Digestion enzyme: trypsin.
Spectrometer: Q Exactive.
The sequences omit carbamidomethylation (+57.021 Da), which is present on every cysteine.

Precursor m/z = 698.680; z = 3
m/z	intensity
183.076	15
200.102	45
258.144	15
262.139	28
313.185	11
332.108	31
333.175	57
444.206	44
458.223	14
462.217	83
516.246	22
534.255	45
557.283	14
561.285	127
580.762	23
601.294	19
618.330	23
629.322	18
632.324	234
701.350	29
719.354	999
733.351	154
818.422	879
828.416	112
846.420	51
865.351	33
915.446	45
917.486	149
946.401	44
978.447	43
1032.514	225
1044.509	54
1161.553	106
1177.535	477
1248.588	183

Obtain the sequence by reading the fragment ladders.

The precursor has m/z 698.680 and charge 3+, which gives a neutral mass of 2093.018 Da.

Reading from the C-terminal end, the y series starts at water plus a proton (19.018):
y2 262.139: +243.121 = a gap consistent with D + K, or R + S
y3 333.175: +71.036 = A
y4 462.217: +129.042 = E
y5 561.285: +99.068 = V
y6 632.324: +71.039 = A
y7 719.354: +87.030 = S
y8 818.422: +99.068 = V
y9 917.486: +99.064 = V
y10 1032.514: +115.028 = D
y11 1161.553: +129.039 = E
y12 1248.588: +87.035 = S
Gap between the last y ion and the whole peptide (MH+): 845.44 = a stretch that the mass alone does not identify

The b series goes from the N-terminus, and its starting value is a proton (1.007):
b2 200.102: +199.095 = a gap consistent with A + Q
b3 313.185: +113.083 = L/I
b? 733.351: +420.166 = a stretch that the mass alone does not identify
b? 1177.535: +444.184 = a stretch that the mass alone does not identify

From b 733.351, y 1248.588 and the neutral mass: 113.09 = L/I

Putting the steps together: (199.095 Da)L(420.166 Da)LSEDVVSAVEA(243.121 Da). This is not a full sequence. L stands for leucine or isoleucine, which have the same mass.

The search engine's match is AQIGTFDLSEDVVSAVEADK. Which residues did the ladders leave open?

The gap of 199.095 is AQ, calculated 199.096.
The gap of 420.166 is GTFD, calculated 420.164.
The gap of 243.121 is DK, calculated 243.122.
The whole peptide comes to 2093.016 Da, against 2093.018 measured.

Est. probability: 0.99
Identified fragments: y7 719.35 | y8 818.42 | b11 1177.54 | y6 632.32 | y10 1032.51 | y12 1248.59 | b7 733.35 | y9 917.49 | y5 561.29 | b8-H2O 828.42 | y11 1161.55 | y4 462.22 | y3 333.18 | b2 200.10 | b9-H2O 915.45 | y4-H2O 444.21 | int(SED) 332.11 | y2 262.14 | b6-NH3 601.29 | b2-NH3 183.08 | int(VSA) 258.14 | b3 313.19